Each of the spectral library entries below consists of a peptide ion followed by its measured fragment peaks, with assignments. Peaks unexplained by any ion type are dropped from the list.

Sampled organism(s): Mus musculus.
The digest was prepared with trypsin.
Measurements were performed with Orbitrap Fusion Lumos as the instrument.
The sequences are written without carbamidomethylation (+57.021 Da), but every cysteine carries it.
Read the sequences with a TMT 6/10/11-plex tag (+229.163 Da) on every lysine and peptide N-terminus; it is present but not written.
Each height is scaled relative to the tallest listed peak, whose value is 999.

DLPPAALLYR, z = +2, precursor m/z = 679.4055
-----
136.076 | 93 <immonium Y>
158.092 | 94 <y1-NH3>
175.119 | 269 <y1>
230.170 | 350 <tag ion>
240.134 | 37 <int. PAA>
266.150 | 76 <int. PPA>
321.155 | 164 <y2-NH3>
337.187 | 119 <int. PPAA>
345.197 | 999 <b1>
430.286 | 300 <a2>
434.241 | 40 <y3-NH3>
458.281 | 448 <b2>
555.334 | 125 <b3>
563.355 | 109 <int. PPAALL>
635.386 | 49 <y5>
670.398 | 38 <parent-H2O(2+)>
706.425 | 68 <y6>
723.423 | 215 <b5>
766.465 | 49 <a6>
786.452 | 37 <y7-NH3>
794.461 | 419 <b6>
803.477 | 257 <y7>
883.502 | 132 <y8-NH3>
900.530 | 842 <y8>
907.545 | 250 <b7>
1013.613 | 629 <y9>
1020.629 | 87 <b8>
-----
Est. probability: 99%

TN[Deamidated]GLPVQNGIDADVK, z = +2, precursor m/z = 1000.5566
-----
230.170 | 999 <tag ion>
303.224 | 82 <a1>
325.186 | 108 <int. PVQ>
331.217 | 134 <b1>
376.275 | 566 <y1>
446.244 | 879 <b2>
475.344 | 771 <y2>
503.266 | 678 <b3>
588.356 | 648 <a4>
616.350 | 658 <b4>
661.407 | 268 <y4>
713.404 | 77 <b5>
776.434 | 139 <y5>
940.528 | 159 <b7>
946.541 | 155 <y7>
992.052 | 176 <parent-NH3(2+)>
1339.695 | 81 <b11>
1384.768 | 84 <y11>
-----
Est. probability: 99%

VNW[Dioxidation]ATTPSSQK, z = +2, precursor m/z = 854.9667
-----
185.092 | 19 <int. PS>
230.170 | 999 <tag ion>
301.243 | 282 <a1>
329.238 | 221 <b1>
333.119 | 64 <int. NW[Dioxidation]>
376.275 | 260 <y1>
404.156 | 50 <int. NW[Dioxidation]A>
415.286 | 29 <a2>
443.281 | 143 <b2>
504.334 | 113 <y2>
591.366 | 139 <y3>
633.356 | 126 <a3>
661.350 | 217 <b3>
678.398 | 80 <y4>
704.392 | 135 <a4>
732.388 | 195 <b4>
757.442 | 31 <y5-H2O>
758.422 | 21 <y5-NH3>
775.450 | 726 <y5>
805.440 | 74 <a5>
815.426 | 42 <b5-H2O>
833.434 | 265 <b5>
876.498 | 144 <y6>
906.488 | 120 <a6>
916.471 | 95 <b6-H2O>
934.481 | 259 <b6>
977.544 | 144 <y7>
1048.580 | 95 <y8>
1118.567 | 42 <b8>
1177.599 | 20 <a9>
1205.599 | 43 <b9>
1249.624 | 116 <y9-NH3>
1266.651 | 39 <y9>
1315.649 | 20 <b10-H2O>
1333.653 | 36 <b10>
1363.667 | 29 <y10-NH3>
1380.694 | 109 <y10>
-----
Est. probability: 90%